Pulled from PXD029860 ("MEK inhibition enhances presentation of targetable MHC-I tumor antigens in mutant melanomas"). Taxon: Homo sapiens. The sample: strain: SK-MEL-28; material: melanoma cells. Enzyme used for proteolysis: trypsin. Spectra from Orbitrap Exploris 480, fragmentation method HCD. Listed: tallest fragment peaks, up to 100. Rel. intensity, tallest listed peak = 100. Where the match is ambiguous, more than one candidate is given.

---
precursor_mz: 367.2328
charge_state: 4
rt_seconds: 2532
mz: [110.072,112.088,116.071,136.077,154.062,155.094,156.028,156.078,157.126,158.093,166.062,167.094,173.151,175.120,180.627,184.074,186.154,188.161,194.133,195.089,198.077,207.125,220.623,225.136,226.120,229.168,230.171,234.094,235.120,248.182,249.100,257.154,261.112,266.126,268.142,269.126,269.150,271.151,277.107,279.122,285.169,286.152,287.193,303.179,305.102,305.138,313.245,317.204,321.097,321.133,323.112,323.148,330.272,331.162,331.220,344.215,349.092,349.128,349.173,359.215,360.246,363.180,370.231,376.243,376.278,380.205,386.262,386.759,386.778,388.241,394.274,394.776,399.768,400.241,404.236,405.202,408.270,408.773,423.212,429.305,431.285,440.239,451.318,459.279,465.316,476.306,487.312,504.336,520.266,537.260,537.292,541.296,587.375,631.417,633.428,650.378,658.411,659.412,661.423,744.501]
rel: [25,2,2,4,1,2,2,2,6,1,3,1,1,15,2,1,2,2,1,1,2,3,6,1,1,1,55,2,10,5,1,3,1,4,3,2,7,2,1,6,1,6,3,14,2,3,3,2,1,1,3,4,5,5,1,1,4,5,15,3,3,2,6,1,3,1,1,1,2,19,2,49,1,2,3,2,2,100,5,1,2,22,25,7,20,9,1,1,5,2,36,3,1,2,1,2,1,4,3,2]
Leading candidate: [TMT6plex]-GTAK[TMT6plex]LPHQR, 99%
Modified residues: a TMT 6/10/11-plex tag on the N-terminus and a TMT 6/10/11-plex tag on K4
Formula: C59[13C]8H114N18[15N]2O16
Bond coverage: 8 of 8
Species: Homo sapiens
Precursor neutral mass: 1464.902 Da
Ions assigned:
imm. H 110.07
imm. R-NH3 112.09
y1-NH3 158.09
y1 175.12
internal PH-CO 207.13
y3^2 220.62
whole tag 230.17
internal PH 235.12
internal HQ 266.13
y4^2 269.15
y2-H2O 285.17
y2-NH3 286.15
b1 287.19
y2 303.18
a2 360.25
internal PHQ 363.18
b2-H2O 370.23
b2 388.24
b4-H2O^2 399.77
b4^2 408.77
y3-NH3 423.21
internal AK[TMT6plex] 429.31
a3 431.29
y3 440.24
b3 459.28
b5^2 465.32
y4-NH3 520.27
y4 537.29
y5 650.38